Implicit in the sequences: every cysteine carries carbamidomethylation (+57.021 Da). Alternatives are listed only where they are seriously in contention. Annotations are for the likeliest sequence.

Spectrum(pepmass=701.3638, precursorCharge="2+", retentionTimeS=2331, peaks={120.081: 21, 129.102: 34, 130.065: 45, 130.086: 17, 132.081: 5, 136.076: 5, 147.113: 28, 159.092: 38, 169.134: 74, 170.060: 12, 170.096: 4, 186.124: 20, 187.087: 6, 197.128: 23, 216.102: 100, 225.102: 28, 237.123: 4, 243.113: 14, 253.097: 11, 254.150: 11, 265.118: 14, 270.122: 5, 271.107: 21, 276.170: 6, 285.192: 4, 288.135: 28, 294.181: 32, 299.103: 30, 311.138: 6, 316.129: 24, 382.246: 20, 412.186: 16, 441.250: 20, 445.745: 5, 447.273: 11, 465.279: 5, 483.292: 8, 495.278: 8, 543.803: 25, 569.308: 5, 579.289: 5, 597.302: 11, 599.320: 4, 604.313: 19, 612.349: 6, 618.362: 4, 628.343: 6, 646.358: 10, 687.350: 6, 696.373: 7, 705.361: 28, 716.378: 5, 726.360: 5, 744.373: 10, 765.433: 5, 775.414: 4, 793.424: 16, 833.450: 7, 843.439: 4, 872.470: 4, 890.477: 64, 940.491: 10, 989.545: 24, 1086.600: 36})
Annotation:
mz,ion
147.113,y(1)
294.181,y(2)
441.250,y(3)
604.313,y(4)
705.361,y(5)
833.450,y(6)
890.477,y(7)
445.745,y(7)++
989.545,y(8)
495.278,y(8)++
1086.600,y(9)
543.803,y(9)++
316.129,b(2)
129.102,y(1)-H2O
130.086,y(1)-NH3
276.170,y(2)-H2O
687.350,y(5)-H2O
872.470,y(7)-H2O
599.320,y(10)-H2O++
288.135,a(2)
169.134,int(PV-CO)
186.124,int(GK)
197.128,int(PV)
237.123,int(TY-CO)
254.150,int(PVG)
265.118,int(TY)
285.192,int(VGK)
311.138,int(YF)
382.246,int(PVGK)
412.186,int(TYF)
483.292,int(PVGKT)
646.358,int(PVGKTY)
120.081,imm F
136.076,imm Y
159.092,imm W
Likeliest peptide: WEPVGKTYFFK
P(correct): 0.99
Runners-up: -
Error: +0.1 ppm; Measured neutral mass: 1400.713 Da; Order not shown by the fragments: W1-E2

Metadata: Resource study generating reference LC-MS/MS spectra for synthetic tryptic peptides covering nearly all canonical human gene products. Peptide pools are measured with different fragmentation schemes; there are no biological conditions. Fragmentation | HCD. Source: synthetic peptides.